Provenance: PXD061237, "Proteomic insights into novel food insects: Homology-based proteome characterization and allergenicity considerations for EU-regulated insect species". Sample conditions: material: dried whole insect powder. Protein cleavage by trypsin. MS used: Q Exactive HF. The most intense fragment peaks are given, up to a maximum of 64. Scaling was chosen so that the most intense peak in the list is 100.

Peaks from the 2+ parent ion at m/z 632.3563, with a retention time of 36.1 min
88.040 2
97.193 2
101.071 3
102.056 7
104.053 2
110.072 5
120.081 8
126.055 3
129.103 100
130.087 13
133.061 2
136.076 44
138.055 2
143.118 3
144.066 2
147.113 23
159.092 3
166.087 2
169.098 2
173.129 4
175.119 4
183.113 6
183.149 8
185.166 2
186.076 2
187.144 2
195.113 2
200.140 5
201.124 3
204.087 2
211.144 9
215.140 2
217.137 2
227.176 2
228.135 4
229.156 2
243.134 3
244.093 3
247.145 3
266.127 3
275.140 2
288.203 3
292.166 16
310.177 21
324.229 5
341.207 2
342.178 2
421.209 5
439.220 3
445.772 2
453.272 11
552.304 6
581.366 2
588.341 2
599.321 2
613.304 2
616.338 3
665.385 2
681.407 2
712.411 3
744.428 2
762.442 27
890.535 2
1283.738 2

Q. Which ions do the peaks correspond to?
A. 101.071 [immonium Q], 102.056 [immonium E], 129.103 [y1-H2O+], 130.087 [y1-NH3+], 136.076 [immonium Y], 147.113 [y1+], 183.113 [a2+], 292.166 [y2-H2O+], 310.177 [y2+], 324.229 [int. PIL], 421.209 [y3-H2O+], 439.220 [y3+], 445.772 [y7++], 453.272 [int. PILE], 552.304 [y4+], 599.321 [b5+], 616.338 [int. PILEY], 665.385 [y5+], 712.411 [b6+], 744.428 [y6-H2O+], 762.442 [y6+], 890.535 [y7+]

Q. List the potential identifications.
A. (pyro)-QVYKPILEYK
Confidence in the match: 99%

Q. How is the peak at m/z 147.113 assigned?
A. m/z: 147.113 | Ion: y1+ | Description: the last residue (K), charge 1+

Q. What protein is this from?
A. Apolipophorins (Q9U943, Locusta migratoria), residues 1101 to 1110.

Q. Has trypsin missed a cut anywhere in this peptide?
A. It has none.

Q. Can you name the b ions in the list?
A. b5 and b6.